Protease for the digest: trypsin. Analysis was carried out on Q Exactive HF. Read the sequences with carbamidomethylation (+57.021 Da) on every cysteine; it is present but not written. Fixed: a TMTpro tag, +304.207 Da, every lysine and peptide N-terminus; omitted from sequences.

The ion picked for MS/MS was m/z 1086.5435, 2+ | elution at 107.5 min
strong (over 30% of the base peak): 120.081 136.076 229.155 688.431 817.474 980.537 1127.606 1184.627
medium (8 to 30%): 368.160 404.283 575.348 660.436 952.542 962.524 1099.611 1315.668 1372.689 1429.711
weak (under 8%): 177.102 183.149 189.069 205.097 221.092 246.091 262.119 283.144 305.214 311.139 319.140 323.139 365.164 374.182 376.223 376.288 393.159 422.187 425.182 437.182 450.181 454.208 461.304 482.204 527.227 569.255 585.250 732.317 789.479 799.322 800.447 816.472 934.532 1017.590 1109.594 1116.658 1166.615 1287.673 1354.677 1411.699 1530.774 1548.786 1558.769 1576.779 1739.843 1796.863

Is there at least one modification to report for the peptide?
No reportable modification.

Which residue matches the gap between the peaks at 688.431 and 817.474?
The gap comes to 129.043. The residue that fits is glutamate (E), residue mass 129.043.

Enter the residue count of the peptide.
It contains 17 residues.

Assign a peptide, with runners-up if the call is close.
1. VGNIEYFGMGGFYGFPL, probability 99%

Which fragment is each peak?
229.155 [y_2] | 817.474 [b_5] | 980.537 [b_6] | 1184.627 [b_8] | 1127.606 [b_7] | 120.081 [Imm-F] | 136.076 [Imm-Y] | 688.431 [b_4] | 575.348 [b_3] | 1429.711 [b_11] | 404.283 [b_1] | 1315.668 [b_9] | 1372.689 [b_10] | 952.542 [a_6] | 660.436 [a_4] | 368.160 [internal YFG] | 1099.611 [a_7] | 962.524 [b_6-H2O] | 1166.615 [b_8-H2O] | 1576.779 [b_12] | 1109.594 [b_7-H2O] | 789.479 [a_5] | 283.144 [internal YF-CO] | 1548.786 [a_12] | 1287.673 [a_9] | 376.223 [y_3] | 1411.699 [b_11-H2O] | 376.288 [a_1] | 311.139 [internal YF] | 262.119 [internal GGF] | 1354.677 [b_10-H2O] | 177.102 [internal FG-CO] | 246.091 [internal GMG] | 221.092 [internal YG] | 305.214 [tag ion] | 461.304 [b_2] | 1796.863 [b_14] | 800.447 [b_5-NH3] | 205.097 [internal FG] | 1739.843 [b_13] | 393.159 [internal FGMG] | 189.069 [internal GM] | 1558.769 [b_12-H2O] | 425.182 [internal GGFY]

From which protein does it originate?
Sodium/potassium-transporting ATPase subunit beta-1 (Atp1b1, P07340), residues 225 to 241.

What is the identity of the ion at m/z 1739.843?
Peak m/z 1739.843 -> b_13: the first 13 residues (VGNIEYFGMGGFY), charge 1+.

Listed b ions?
b1, b2, b3, b4, b5, b6, b7, b8, b9, b10, b11, b12, b13 and b14.